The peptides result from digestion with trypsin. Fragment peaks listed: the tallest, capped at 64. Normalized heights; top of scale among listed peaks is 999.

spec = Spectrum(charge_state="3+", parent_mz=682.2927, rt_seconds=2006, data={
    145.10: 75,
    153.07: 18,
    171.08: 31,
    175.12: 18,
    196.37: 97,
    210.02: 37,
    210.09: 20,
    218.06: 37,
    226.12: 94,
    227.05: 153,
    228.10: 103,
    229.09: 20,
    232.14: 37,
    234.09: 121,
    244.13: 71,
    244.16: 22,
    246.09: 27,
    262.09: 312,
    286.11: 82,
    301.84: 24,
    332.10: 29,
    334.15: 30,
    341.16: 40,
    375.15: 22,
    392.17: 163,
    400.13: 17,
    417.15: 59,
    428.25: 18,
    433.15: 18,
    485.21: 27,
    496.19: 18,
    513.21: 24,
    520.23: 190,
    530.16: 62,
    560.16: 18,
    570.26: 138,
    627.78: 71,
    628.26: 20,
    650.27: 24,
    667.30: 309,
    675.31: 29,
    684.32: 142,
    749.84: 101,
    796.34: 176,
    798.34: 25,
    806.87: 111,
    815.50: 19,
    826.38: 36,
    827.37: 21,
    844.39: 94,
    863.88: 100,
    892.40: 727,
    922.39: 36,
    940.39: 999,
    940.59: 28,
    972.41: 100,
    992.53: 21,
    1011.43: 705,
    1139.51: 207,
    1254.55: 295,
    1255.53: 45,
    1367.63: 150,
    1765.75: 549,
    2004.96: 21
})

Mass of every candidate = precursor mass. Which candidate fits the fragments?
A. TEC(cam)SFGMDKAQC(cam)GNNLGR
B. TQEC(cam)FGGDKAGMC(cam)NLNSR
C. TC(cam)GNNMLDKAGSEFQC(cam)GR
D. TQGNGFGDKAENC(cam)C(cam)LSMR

C

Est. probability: 0.99
Peaks accounted for: 175.12 y1 | 232.14 y2 | 392.17 y3 | 520.23 y4 | 667.30 y5 | 334.15 y5^2+ | 796.34 y6 | 940.39 y8 | 1011.43 y9 | 1139.51 y10 | 570.26 y10^2+ | 1254.55 y11 | 627.78 y11^2+ | 1367.63 y12 | 684.32 y12^2+ | 749.84 y13^2+ | 806.87 y14^2+ | 863.88 y15^2+ | 892.40 y16^2+ | 972.41 y17^2+ | 262.09 b2 | 433.15 b4 | 375.15 y3-17 | 650.27 y5-17 | 922.39 y8-18 | 675.31 y12-18^2+ | 798.34 y14-17^2+ | 1765.75 y16-18 | 530.16 b5-17 | 234.09 a2 | 218.06 int. C(cam)G | 229.09 int. NN | 244.13 int. DK | 246.09 int. NM | 286.11 int. GNN | 332.10 int. C(cam)GN | 417.15 int. GNNM | 428.25 int. LDKA